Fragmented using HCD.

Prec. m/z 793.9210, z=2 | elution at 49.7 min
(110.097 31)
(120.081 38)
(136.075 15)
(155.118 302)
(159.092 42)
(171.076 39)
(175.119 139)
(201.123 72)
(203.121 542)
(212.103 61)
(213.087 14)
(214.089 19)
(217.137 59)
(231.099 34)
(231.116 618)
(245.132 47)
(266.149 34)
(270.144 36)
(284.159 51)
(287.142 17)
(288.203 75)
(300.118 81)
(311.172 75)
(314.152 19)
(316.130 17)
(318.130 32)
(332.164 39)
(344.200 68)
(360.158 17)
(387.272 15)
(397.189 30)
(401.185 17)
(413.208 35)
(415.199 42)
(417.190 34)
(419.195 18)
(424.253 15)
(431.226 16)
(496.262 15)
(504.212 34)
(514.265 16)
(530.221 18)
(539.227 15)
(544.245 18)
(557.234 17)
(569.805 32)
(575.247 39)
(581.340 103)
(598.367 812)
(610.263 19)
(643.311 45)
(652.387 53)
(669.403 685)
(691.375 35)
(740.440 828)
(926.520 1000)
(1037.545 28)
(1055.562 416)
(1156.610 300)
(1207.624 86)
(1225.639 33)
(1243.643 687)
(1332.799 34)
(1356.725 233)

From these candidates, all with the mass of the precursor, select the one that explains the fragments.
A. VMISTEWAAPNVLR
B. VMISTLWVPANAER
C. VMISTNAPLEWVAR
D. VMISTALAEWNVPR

It's A: VMISTEWAAPNVLR. Counting the matched b and y ions gives 13 for A, 8 for B, 8 for C and 8 for D.

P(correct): 0.99
Labelled peaks:
y8	926.52
y7	740.44
y5	598.37
y11	1243.64
y6	669.40
b2	231.12
a2	203.12
y9	1055.56
y10	1156.61
y12	1356.73
y1	175.12
y5-NH3	581.34
internal-STE-H2O	300.12
internal-PNV	311.17
y2	288.20
internal-IS	201.12
b3	344.20
internal-PN	212.10
internal-MI-CO	217.14
internal-MI	245.13
b6-H2O	643.31
W immonium	159.09
internal-MIS	332.16
internal-TE	231.10
internal-STEW	504.21
y11-H2O	1225.64
y10-H2O²⁺	569.81
internal-STE	318.13
y9-H2O	1037.55
internal-MIS-H2O	314.15
internal-EW	316.13
b5-H2O	514.27
y3	387.27
internal-PNVL	424.25
internal-TE-H2O	213.09